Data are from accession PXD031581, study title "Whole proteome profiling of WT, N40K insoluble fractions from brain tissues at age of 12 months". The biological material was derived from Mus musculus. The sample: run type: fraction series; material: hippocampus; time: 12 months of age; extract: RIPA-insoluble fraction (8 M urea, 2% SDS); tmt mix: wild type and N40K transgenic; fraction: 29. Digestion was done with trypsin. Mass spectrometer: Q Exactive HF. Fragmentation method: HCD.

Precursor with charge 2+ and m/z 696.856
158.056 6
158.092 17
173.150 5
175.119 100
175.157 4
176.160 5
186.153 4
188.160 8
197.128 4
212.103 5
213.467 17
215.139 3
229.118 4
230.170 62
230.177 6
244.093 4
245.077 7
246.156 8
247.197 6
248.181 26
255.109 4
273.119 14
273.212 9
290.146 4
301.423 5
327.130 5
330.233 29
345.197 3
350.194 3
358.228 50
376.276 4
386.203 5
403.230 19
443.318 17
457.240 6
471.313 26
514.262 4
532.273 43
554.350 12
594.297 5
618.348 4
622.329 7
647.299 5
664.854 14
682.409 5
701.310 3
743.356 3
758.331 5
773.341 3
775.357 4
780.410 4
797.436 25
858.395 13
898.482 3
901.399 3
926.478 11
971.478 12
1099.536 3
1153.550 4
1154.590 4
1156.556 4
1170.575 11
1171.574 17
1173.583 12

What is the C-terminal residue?
It is arginine (R).

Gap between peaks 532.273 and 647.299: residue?
The two peaks differ by 115.026; this matches aspartate (D), residue mass 115.027.

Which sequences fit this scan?
#1 [+229.1629]-QLM[+15.9949]QDELDR [99%]

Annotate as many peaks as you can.
y1 (175.12); y2 (290.15); y3 (403.23); y4 (532.27); y5 (647.30); y6 (775.36); b1 (358.23); b2 (471.31); b3 (618.35); y1-17 (158.09); y2-17 (273.12); y3-17 (386.20); y4-18 (514.26); y6-17 (758.33); y7-64 (858.40); y8-64 (971.48); b3-64 (554.35); b4-64 (682.41); b5-64 (797.44); b6-64 (926.48); b8-64 (1154.59); a1 (330.23); a2 (443.32); parent-64(2+) (664.85); LD internal (229.12); QD internal (244.09); DE internal (245.08); cleaved tag (230.17)

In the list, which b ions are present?
b1, b2 and b3.

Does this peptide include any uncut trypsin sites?
No missed sites.

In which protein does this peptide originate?
Unconventional myosin-Va (Myo5a, Q99104), residues 1170 to 1178.